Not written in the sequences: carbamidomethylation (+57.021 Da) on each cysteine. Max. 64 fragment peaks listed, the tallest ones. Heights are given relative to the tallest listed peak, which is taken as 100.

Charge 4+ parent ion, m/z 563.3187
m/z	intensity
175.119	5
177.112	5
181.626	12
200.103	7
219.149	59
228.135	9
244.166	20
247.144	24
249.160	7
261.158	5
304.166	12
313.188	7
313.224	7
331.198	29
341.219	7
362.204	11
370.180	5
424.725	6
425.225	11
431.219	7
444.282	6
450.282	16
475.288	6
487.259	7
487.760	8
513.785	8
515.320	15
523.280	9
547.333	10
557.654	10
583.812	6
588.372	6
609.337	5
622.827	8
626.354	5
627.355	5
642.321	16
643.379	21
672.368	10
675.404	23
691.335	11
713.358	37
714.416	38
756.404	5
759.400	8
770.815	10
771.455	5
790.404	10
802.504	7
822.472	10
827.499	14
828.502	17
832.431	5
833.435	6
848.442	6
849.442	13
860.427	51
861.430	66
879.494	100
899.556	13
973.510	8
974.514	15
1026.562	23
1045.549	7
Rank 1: LVSRPQDALEGVILSPSLEAR
P(correct): 0.90
Modifications: none
Calculated mass: 2249.2379 Da
Error: +3.4 ppm
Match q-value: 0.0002
Observed mass: 2249.246 Da
Residues whose order the peaks leave open: L1-G11, V12-L14, P16-A20
Peak annotations: 672.368 [y6], 759.400 [y7], 583.812 [b11^2+], 175.119 [y1]

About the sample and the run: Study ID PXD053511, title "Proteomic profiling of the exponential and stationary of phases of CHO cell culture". Derived from Cricetulus griseus. Experimental condition: strain: CHO-K1GS (non-antibody producing); material: cell pellet; medium: CD FortiCHO with 4 mM L-glutamine; treatment: cycloheximide before harvest; dose: 100 µg/ml for 5 min; time: 96 h (exponential phase). Digestion was done with trypsin. Instrument: Orbitrap Eclipse (fragmentation by HCD).